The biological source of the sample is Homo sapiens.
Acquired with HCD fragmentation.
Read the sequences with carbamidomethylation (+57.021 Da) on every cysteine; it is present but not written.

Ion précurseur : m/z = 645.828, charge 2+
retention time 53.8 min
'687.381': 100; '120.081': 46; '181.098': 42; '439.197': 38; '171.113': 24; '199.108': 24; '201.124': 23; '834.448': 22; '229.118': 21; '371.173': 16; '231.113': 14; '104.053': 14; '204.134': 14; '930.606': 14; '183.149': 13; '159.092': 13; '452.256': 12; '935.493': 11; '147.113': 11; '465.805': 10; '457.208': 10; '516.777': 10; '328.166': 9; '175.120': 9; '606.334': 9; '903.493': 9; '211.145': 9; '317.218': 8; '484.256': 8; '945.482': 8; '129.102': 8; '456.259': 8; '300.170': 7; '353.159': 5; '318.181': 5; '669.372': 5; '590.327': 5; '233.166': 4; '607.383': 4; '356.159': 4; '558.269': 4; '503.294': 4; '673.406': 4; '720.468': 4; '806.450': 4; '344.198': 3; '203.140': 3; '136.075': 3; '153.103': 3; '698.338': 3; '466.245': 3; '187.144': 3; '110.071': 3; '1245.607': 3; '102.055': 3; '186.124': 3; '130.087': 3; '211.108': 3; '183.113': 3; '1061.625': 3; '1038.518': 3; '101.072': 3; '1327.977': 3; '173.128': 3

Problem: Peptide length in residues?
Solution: 11 residues.

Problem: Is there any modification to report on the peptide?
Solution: Yes, this peptide carries cyclisation to pyroglutamate on the N-terminus.

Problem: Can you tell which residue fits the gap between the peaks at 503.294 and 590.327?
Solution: The spacing of 87.033 matches serine (S), whose residue mass is 87.032.

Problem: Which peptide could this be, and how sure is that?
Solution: (-17.03)-QFPTFPSWLGK (0.99)

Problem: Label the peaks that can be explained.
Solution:
  101.072 imm. Q
  120.081 imm. F
  129.102 y1-H2O
  130.087 y1-NH3
  147.113 y1
  159.092 imm. W
  171.113 LG internal
  181.098 PT-H2O internal
  186.124 y2-H2O
  199.108 PT internal
  204.134 y2
  231.113 a2
  300.170 WL internal
  317.218 y3
  328.166 a3
  344.198 y6 2+
  353.159 PSW-H2O internal
  356.159 b3
  371.173 PSW internal
  439.197 b4-H2O
  457.208 b4
  484.256 PSWL internal
  503.294 y4
  516.777 y9 2+
  590.327 y5
  669.372 y6-H2O
  687.381 y6
  834.448 y7
  935.493 y8

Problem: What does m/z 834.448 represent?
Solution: That's y7 at m/z 834.448, in other words the last 7 residues (FPSWLGK), charge 1+.